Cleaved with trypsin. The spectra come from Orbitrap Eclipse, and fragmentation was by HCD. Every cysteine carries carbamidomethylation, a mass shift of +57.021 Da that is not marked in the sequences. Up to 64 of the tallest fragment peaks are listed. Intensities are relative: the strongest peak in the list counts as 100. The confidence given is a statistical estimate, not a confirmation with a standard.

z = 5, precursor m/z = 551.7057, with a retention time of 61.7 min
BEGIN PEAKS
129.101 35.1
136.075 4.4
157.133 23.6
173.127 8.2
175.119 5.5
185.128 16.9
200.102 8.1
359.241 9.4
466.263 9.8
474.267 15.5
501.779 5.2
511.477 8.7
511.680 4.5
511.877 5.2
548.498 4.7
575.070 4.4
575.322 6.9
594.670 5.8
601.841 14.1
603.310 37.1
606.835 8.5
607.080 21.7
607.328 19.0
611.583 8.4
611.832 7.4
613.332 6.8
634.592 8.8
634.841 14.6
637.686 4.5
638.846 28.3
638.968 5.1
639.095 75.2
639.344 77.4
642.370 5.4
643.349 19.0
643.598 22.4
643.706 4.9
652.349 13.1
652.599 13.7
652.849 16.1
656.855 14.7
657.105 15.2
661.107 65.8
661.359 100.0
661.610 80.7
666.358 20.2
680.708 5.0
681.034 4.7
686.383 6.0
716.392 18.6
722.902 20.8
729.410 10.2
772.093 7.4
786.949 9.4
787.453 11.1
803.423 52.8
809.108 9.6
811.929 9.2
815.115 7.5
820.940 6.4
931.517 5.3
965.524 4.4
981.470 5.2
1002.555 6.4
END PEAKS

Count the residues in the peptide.
The peptide has 24 residues.

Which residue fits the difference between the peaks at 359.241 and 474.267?
The gap equals 115.026 and corresponds to aspartate (D), which has a residue mass of 115.027.

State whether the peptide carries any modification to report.
The answer is no.

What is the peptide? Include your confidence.
LAQQEKQEQVKIESLAKSLEDALR, almost certain, 99%

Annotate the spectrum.
a2 157.133 | y1 175.119 | b2 185.128 | y3 359.241 | y8²⁺ 466.263 | y4 474.267 | y9²⁺ 501.779 | y11²⁺ 601.841 | y5 603.310 | y12²⁺ 666.358 | y18³⁺ 686.383 | y6 716.392 | y13²⁺ 722.902 | y20³⁺ 772.093 | y14²⁺ 786.949 | y14²⁺ 13C 787.453 | y7 803.423 | b14-NH3²⁺ 811.929 | y8 931.517 | y9 1002.555

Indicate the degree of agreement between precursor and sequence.
Referenced to the computed m/z of 551.7057, the error is -0.1 ppm.

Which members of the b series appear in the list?
b2.